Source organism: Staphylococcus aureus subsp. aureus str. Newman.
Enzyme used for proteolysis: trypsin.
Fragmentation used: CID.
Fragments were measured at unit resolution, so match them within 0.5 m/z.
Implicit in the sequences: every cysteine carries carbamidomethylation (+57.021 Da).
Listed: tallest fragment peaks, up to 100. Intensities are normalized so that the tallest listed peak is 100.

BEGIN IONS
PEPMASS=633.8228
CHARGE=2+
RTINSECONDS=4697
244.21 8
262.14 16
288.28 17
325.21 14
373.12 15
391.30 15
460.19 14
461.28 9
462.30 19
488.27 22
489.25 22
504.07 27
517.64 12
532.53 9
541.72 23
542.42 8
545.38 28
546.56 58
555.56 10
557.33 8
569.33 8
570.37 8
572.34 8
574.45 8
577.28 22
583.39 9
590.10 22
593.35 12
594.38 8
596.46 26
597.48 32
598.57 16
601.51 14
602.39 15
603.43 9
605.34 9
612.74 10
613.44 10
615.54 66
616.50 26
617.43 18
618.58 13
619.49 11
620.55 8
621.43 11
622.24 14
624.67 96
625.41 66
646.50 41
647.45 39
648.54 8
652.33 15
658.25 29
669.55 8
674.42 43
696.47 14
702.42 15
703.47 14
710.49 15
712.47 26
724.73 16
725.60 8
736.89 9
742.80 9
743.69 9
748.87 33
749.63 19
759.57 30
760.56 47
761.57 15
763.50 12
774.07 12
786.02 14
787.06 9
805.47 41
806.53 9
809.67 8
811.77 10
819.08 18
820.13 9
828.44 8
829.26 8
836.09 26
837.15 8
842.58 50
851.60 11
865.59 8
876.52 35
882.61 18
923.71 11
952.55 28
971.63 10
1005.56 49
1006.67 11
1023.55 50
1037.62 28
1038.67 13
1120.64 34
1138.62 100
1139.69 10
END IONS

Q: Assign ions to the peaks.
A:
y10	1138.62
parent-H2O++	624.67
y9	1023.55
b9	1005.56
y6	674.42
y7	805.47
b8	876.52
b10	1120.64
y8	952.55
b4	462.30
y5	617.43
y2	262.14
y3	391.30
b5	593.35
b7	763.50
b9 13C	1006.67
y10 13C	1139.69
y7 13C	806.53
b2	244.21

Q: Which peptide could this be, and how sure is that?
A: KDAFMGLIEDK [0.99]

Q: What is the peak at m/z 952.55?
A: Ion y8 is the peak at m/z 952.55: the last 8 residues (FMGLIEDK), charge 1+.